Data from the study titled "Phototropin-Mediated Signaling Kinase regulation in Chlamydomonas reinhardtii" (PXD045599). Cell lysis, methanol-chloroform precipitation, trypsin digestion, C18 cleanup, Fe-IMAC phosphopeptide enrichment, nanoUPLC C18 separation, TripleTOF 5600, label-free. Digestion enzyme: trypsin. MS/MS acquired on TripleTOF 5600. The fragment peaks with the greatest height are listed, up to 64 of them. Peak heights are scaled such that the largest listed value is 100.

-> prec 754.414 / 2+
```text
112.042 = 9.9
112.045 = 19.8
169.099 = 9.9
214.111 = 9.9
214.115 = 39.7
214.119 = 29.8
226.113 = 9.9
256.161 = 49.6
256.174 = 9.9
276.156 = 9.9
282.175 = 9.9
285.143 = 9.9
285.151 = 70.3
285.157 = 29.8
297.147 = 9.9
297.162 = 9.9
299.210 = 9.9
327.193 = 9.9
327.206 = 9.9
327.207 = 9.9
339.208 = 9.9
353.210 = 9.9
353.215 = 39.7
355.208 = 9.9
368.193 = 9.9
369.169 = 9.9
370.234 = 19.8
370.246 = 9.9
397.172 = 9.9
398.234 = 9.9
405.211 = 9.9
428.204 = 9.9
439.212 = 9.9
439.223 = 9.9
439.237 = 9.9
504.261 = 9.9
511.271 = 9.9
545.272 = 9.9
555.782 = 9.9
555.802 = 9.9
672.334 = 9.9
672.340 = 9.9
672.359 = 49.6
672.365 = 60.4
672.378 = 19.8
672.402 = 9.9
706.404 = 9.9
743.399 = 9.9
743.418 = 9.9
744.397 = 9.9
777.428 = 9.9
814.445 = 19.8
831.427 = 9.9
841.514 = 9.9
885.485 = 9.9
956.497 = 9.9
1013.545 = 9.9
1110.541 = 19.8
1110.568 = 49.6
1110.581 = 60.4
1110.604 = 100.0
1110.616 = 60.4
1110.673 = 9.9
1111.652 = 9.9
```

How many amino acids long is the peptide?
The peptide is 17 residues long.

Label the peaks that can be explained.
y2 +EK = 276.16, y4 +VE = 504.26, y6 +PA = 672.36, y7 +A = 743.40, y8 +A = 814.45, y9 +A = 885.49, y10 +A = 956.50, y11 +G = 1013.55, y12 +P = 1110.58, y12^2 = 555.80, b3 +AAI = 256.16, b4 +A = 327.21, b5 +A = 398.23, a4 = 299.21, a5 = 370.25, int(AAA) = 214.12, int(AAAA) = 285.16, int(PGAAA) = 368.19

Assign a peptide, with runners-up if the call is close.
AAIAAPGAAAAPAVEEK
Estimated probability: 99%
Lower-ranked matches: -

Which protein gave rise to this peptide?
Uncharacterized protein (CHLRE_13g581650v5, A0A2K3D0E8), residues 76 to 92.